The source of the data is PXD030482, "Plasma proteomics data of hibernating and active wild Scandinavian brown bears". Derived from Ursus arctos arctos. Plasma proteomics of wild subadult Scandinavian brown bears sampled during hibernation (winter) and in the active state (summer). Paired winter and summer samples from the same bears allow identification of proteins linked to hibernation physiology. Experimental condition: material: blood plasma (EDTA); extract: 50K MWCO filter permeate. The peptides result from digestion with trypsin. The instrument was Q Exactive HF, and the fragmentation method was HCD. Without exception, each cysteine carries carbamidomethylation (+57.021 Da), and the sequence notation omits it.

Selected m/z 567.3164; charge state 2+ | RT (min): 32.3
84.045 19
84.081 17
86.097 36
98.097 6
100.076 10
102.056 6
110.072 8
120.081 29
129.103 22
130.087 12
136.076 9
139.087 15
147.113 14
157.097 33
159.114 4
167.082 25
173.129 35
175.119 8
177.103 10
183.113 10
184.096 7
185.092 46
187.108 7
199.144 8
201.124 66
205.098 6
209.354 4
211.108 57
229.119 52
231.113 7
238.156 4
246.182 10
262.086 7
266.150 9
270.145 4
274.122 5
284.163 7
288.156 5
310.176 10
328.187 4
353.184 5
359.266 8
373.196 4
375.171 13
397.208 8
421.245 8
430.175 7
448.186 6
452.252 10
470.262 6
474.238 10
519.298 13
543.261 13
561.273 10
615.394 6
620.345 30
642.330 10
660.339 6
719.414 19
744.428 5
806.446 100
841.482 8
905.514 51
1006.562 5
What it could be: {"(+26.02)-TTVSVTCLVK": "likely"}
Assignments: immonium K-NH3 at 84.081; immonium L/I at 86.097; a(1) at 100.076; y(1)-H2O at 129.103; y(1)-NH3 at 130.087; y(1) at 147.113; VS-CO internal at 159.114; VS internal at 187.108; a(2) at 201.124; b(2)-H2O at 211.108; b(2) at 229.119; y(2) at 246.182; TC internal at 262.086; TVS-H2O internal at 270.145; CL internal at 274.122; TVS internal at 288.156; b(3)-H2O at 310.176; b(3) at 328.187; y(3) at 359.266; TCL internal at 375.171; b(4)-H2O at 397.208; SVTC internal at 448.186; VTCL internal at 474.238; y(4) at 519.298; y(5) at 620.345; y(6) at 719.414; y(7) at 806.446; y(8) at 905.514; y(9) at 1006.562